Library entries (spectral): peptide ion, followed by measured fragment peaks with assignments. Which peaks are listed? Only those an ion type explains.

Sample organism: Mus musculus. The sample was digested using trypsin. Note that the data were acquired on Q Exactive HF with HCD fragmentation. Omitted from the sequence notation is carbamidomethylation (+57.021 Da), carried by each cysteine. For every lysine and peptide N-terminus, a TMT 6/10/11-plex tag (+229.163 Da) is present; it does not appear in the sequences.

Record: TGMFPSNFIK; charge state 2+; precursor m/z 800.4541
230.171 100 = cleaved tag;
519.280 79 = b3;
376.276 52 = y1;
491.285 46 = a3;
388.239 42 = b2;
666.349 41 = b4;
638.354 40 = a4;
934.557 33 = y6;
489.360 22 = y2;
446.204 21 = int(FPSN);
964.477 18 = b7;
331.217 17 = b1;
299.135 15 = int(PSN);
120.081 15 = imm. F;
636.429 15 = y3;
303.223 13 = a1;
1083.552 8 = a8;
837.505 8 = y5;
1111.544 8 = b8;
750.471 7 = y4;
1081.624 6 = y7;
281.125 5 = int(PSN-H2O);
185.092 5 = int(PS);
850.434 5 = b6;
559.288 4 = int(PSNFI)
Estimated confidence: 99%

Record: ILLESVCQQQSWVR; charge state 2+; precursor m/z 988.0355
230.171 100 = cleaved tag;
343.254 44 = b1;
315.259 33 = a1;
456.338 31 = b2;
175.119 23 = y1;
698.466 15 = b4;
569.423 14 = b3;
785.498 12 = b5;
1277.607 12 = y10;
1632.819 12 = y13;
159.092 10 = imm. W;
289.097 9 = int(CQ);
1406.649 9 = y11;
767.488 6 = b5-H2O;
417.155 6 = int(CQQ);
1519.734 6 = y12;
884.567 6 = b6;
257.161 5 = y2-NH3;
1091.502 5 = y8;
866.555 5 = b6-H2O;
133.043 5 = imm. C(cam);
428.343 5 = a2;
1044.598 4 = b7;
1190.572 4 = y9;
257.124 4 = int(QQ);
227.176 4 = int(LL);
460.267 4 = y3;
158.093 3 = y1-NH3;
670.471 3 = a4;
547.299 3 = y4;
856.571 3 = a6
Estimated confidence: 99%